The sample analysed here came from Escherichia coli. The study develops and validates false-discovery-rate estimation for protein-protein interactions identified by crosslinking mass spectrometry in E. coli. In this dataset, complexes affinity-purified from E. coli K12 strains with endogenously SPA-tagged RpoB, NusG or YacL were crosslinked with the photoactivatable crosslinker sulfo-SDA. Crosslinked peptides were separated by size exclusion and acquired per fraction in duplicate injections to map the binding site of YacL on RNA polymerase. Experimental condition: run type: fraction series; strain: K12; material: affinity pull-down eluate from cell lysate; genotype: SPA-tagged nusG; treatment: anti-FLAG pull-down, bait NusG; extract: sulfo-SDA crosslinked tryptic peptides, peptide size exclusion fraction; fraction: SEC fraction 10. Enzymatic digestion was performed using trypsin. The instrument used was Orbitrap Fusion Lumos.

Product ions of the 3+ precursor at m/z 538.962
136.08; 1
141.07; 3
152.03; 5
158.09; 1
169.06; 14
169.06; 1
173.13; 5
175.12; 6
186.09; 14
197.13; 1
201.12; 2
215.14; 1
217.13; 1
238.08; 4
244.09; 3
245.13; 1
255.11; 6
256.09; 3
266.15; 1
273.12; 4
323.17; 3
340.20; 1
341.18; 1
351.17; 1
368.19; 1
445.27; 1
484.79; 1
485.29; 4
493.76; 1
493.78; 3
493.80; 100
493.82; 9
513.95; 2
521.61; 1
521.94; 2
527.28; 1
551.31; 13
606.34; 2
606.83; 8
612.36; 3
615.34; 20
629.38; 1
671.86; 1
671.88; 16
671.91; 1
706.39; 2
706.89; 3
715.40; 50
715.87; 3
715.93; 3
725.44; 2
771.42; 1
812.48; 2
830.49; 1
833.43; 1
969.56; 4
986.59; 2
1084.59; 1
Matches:
- GQSLQDPFLNALRR (99%)
Chemical formula: C70H115N23O21
Calculated monoisotopic mass: 1613.8638 Da
Matched intensity: 83%
Bond coverage: 8 of 13
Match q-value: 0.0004
From protein: RNA-binding protein Hfq (hfq, P0A6X5)
Residues: 4-17
Species: Escherichia coli
Order taken from the database: G1-Q2, F8-L9, N10-R13
Fragment ions: 158.09 = a2 | 169.06 = b2-NH3 | 173.13 = int. SL-CO | 175.12 = y1 | 186.09 = b2 | 201.12 = int. SL | 217.13 = int. PF-CO | 244.09 = int. QD | 245.13 = int. PF | 255.11 = b3-H2O | 256.09 = b3-NH3 | 273.12 = b3 | 368.19 = b4-H2O | 445.27 = y7(2+) | 485.29 = y8-NH3(2+) | 493.80 = y8(2+) | 551.31 = y9(2+) | 606.34 = y10-H2O(2+) | 606.83 = y10-NH3(2+) | 612.36 = y5-NH3 | 615.34 = y10(2+) | 629.38 = y5 | 671.88 = y11(2+) | 706.39 = y12-H2O(2+) | 706.89 = y12-NH3(2+) | 715.40 = y12(2+) | 725.44 = y6-NH3 | 969.56 = y8-NH3 | 986.59 = y8 | 1084.59 = y9-NH3